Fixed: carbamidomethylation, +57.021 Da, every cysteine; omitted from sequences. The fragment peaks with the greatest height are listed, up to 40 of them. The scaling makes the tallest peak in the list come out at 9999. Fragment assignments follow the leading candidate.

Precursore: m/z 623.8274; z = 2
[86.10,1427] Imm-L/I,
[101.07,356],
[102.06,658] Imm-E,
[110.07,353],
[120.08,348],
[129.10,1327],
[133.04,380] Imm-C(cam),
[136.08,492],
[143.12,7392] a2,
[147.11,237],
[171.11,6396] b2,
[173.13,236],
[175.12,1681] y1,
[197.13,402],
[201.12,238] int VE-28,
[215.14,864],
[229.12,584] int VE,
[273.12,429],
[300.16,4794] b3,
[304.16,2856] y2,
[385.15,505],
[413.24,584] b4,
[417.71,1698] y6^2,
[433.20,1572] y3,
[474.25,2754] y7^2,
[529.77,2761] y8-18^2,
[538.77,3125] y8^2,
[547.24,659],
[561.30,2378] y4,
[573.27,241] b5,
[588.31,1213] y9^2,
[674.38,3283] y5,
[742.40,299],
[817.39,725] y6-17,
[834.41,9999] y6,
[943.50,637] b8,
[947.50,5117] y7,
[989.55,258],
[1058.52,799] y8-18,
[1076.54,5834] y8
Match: AVEICLKEER
Confidence in the match: very high
Formula: C52H91N15O18S | Calculated mass: 1245.6387 Da | Precursor error: +1.2 ppm | Matched intensity: 91% | Backbone bonds with an ion: 9 of 9 | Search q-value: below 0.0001 | Source protein: Protein transport protein SEC31 (SMACR_06728, A0A8S8ZL78) | Position in protein: 548-557 | Organism: Sordaria macrospora

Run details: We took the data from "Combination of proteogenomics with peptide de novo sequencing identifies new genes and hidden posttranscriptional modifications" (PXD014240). Taxon: Sordaria macrospora. Conditions of this sample: strain: R19027 (wild type); genotype: wild type; genome: PRJNA391581; material: mycelium; time: 7 days; medium: BMM liquid medium; method: trypsin digestion, pH 8. Digestion enzyme: trypsin.